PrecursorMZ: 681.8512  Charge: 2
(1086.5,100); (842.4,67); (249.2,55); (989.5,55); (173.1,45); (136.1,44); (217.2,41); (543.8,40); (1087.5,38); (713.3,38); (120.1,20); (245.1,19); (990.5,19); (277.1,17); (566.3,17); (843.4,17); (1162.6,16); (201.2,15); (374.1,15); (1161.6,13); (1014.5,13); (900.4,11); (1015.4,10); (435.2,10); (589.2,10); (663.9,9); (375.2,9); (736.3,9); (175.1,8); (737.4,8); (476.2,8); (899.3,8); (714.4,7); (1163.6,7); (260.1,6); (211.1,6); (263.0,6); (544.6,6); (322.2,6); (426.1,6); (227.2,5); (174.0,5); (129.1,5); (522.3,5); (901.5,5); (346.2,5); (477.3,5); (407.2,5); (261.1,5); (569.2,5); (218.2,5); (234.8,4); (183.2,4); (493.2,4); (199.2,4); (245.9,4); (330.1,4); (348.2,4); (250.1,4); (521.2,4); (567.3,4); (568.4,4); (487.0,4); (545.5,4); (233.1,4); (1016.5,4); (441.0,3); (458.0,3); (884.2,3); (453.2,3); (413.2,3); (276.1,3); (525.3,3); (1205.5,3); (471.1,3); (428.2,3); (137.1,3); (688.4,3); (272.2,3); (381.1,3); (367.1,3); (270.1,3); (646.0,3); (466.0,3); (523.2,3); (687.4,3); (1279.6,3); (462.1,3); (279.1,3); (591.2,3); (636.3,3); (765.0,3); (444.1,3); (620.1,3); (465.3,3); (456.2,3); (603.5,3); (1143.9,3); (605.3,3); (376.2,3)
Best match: YLPFEFMIFR - 99%
Precursor mass error: +2.7 ppm | Matched intensity: 52% | Backbone bonds with an ion: 8 of 9 | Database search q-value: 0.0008 | From protein: Obscurin (OBSCN, Q5VST9) | Position in protein: 7317-7326 | Taxon: Homo sapiens | Precursor neutral mass: 1361.688 Da | Stretches of unproven order: Y1-L2
Identified fragments: 120.1 imm. F, 175.1 y1, 249.2 a2, 277.1 b2, 322.2 y2, 346.2 a3, 374.1 b3, 435.2 y3, 493.2 a4, 521.2 b4, 543.8 y8^2+, 566.3 y4, 567.3 y4 M+1, 713.3 y5, 714.4 y5 M+1, 842.4 y6, 843.4 y6 M+1, 900.4 a7, 989.5 y7, 990.5 y7 M+1, 1086.5 y8, 1087.5 y8 M+1

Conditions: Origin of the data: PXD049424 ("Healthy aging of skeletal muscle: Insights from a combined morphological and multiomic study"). Species sampled: Homo sapiens. The protein sample was treated with trypsin for digestion. Spectra were recorded on Orbitrap Fusion Lumos using HCD fragmentation. The fragment scans are low resolution (about ±0.5 m/z).